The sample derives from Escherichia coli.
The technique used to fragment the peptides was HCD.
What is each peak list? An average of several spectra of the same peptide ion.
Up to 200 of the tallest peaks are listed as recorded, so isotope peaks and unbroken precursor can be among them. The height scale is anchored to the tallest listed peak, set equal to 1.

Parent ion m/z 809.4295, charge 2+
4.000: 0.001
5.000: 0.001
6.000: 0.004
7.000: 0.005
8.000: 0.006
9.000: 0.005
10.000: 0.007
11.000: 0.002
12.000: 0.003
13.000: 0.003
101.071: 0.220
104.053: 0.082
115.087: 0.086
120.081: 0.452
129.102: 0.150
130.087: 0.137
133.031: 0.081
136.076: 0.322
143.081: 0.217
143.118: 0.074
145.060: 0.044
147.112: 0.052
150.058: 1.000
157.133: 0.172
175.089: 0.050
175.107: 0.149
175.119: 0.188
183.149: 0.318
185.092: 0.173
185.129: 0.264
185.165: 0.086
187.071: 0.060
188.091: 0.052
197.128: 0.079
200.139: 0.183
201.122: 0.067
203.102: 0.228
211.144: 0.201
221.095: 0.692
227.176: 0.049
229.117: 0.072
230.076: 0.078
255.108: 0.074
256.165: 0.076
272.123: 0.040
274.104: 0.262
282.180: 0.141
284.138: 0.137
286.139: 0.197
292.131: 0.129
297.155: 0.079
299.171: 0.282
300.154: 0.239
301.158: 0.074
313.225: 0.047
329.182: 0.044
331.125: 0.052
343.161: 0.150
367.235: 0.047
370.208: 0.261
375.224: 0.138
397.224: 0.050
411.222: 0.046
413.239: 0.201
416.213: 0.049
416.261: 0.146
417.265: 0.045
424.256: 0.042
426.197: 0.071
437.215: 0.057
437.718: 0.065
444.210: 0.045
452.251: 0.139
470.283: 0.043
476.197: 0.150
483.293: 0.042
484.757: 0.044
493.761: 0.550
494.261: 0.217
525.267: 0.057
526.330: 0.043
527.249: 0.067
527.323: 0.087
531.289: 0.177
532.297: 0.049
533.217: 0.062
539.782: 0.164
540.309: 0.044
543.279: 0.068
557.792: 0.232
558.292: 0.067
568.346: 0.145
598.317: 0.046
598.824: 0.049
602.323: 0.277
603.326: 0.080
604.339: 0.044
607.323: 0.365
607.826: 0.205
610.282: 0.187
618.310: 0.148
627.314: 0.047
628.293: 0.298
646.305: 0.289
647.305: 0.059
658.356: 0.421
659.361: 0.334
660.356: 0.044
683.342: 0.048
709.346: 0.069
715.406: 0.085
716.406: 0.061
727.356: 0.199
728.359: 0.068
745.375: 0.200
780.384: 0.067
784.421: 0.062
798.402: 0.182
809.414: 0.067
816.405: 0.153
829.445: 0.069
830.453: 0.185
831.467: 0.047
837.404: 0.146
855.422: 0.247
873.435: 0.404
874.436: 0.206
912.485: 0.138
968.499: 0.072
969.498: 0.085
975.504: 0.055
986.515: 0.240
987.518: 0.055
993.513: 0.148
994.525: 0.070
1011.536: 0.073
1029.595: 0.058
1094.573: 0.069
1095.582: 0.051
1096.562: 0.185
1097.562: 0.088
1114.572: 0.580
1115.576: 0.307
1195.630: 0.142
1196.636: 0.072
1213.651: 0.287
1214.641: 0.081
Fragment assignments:
150.058,y1
221.095,y2
292.131,y3
203.102,b2
476.197,b5
533.217,b6
646.305,b7
745.375,b8
816.405,b9
873.435,b10
986.515,b11
1114.572,b12
1213.651,b13
185.092,b2-18
286.139,b3-18
343.161,b4-18
628.293,b7-18
727.356,b8-18
798.402,b9-18
855.422,b10-18
968.499,b11-18
1096.562,b12-18
1195.630,b13-18
175.107,a2
618.310,a7
230.076,internal GDG
256.165,internal LAA
274.104,internal TGD
299.171,internal GLQ
331.125,internal TGDG
370.208,internal AGLQ
101.071,imm Q
104.053,imm M
647.305,b7 isotope
728.359,b8-18 isotope
874.436,b10 isotope
969.498,b11-18 isotope
987.518,b11 isotope
1097.562,b12-18 isotope
1115.576,b12 isotope
1196.636,b13-18 isotope
1214.641,b13 isotope
Shortlist:
#1 TTTGDGIVAGLQVLAAM	0.99
Mods: none
Molecular formula: C69H120N18O24S
Calculated monoisotopic mass: 1616.8444 Da
Share of listed intensity explained: 44%
Cleavages seen: 13 of 16
From protein: Phosphoglucosamine mutase (glmM, P31120)
Location: 336-352
Taxon: Escherichia coli
Stretches of unproven order: T3-D5